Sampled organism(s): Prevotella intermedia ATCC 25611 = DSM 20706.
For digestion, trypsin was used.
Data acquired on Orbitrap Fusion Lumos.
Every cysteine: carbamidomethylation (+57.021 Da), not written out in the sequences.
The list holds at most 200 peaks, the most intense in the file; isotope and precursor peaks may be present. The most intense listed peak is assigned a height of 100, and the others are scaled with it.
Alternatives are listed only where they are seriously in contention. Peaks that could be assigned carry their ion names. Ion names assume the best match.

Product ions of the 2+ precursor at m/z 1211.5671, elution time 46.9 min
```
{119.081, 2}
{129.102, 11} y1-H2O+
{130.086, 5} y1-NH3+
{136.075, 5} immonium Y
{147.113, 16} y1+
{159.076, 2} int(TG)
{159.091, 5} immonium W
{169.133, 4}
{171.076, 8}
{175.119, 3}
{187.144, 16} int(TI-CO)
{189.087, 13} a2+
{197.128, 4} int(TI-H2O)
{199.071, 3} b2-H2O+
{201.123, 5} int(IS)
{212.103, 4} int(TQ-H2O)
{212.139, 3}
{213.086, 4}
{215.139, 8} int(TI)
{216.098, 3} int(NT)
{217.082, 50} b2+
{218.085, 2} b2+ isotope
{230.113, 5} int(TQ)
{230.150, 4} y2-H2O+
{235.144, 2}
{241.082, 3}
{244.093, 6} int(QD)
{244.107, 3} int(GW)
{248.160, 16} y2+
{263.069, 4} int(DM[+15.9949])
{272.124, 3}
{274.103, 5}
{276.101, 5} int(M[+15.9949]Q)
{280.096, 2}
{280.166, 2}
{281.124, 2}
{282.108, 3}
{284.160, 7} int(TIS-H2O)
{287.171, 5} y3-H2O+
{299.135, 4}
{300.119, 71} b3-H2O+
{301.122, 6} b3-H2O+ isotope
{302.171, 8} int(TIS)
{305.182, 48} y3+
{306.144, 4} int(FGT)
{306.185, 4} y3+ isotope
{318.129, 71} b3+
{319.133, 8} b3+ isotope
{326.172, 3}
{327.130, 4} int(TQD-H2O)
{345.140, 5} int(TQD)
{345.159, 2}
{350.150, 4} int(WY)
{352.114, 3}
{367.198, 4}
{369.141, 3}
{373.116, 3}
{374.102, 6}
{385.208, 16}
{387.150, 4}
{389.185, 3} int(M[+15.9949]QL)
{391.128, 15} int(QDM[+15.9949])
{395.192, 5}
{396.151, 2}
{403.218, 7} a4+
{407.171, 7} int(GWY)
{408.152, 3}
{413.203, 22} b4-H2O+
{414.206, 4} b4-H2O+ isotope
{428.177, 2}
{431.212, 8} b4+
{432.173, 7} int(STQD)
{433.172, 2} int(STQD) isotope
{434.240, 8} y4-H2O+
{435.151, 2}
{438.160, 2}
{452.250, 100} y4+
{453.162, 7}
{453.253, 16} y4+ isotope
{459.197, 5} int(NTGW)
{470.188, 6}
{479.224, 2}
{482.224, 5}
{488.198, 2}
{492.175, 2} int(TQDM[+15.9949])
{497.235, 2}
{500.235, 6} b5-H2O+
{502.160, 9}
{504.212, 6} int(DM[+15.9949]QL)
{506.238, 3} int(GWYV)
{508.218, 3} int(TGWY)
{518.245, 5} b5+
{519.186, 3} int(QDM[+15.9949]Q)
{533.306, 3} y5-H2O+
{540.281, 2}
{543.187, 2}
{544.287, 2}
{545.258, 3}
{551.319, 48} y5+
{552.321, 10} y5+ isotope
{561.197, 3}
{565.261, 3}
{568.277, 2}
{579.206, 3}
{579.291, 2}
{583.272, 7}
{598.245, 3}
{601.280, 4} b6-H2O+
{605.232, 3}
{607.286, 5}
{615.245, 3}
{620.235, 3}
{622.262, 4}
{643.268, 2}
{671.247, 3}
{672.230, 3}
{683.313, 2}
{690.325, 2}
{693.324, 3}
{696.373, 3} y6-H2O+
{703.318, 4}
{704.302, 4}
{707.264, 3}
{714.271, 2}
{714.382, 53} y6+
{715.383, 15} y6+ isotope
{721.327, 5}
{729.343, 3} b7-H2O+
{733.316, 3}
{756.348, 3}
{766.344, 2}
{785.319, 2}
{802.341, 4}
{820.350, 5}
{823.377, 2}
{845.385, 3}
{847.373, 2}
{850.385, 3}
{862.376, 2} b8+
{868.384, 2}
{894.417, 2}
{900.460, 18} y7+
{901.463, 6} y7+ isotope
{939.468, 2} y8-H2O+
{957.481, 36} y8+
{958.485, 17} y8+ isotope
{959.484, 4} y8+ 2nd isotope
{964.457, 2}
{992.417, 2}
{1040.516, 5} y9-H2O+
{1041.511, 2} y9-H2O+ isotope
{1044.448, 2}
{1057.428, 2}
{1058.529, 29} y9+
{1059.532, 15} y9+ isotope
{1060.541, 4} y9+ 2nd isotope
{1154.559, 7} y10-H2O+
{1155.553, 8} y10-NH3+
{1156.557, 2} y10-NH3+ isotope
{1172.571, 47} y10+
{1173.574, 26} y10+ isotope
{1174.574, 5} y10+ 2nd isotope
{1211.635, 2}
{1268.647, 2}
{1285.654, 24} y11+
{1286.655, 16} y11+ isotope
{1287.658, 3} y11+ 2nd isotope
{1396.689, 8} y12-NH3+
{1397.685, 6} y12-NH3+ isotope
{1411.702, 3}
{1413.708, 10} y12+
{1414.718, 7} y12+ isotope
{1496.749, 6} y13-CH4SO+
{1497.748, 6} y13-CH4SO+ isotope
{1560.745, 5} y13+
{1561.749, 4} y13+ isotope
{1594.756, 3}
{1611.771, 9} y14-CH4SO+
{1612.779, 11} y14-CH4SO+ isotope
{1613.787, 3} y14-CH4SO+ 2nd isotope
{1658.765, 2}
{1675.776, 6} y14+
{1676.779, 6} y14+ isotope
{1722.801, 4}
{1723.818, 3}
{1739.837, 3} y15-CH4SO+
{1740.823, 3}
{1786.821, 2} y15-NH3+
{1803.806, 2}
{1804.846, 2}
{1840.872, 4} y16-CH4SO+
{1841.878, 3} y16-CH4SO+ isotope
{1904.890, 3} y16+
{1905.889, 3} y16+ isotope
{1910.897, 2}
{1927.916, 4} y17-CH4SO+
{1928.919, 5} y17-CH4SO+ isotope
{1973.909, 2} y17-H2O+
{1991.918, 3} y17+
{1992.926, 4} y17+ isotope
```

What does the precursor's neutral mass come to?
(m/z − 1.00728) × 2 = 2421.120 Da.

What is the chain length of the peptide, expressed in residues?
Its length is 21 residues.

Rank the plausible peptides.
SETISTQDM[+15.9949]QLNTGWYVFGTK
Confidence: 0.99
Lower-ranked matches: nothing close

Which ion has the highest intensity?
Peak m/z 452.250 -> y4+: the last 4 residues (FGTK), charge 1+.

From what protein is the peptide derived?
Phosphonate ABC transporter phosphate-binding periplasmic component (CTI18_05415, A0A1P8JM30), residues 197 to 217 (shared; other genes: 5).

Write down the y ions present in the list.
y1, y2, y3, y4, y5, y6, y7, y8, y9, y10, y11, y12, y13, y14, y16 and y17.

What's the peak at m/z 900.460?
That peak, m/z 900.460, is y7+: the last 7 residues (WYVFGTK), charge 1+.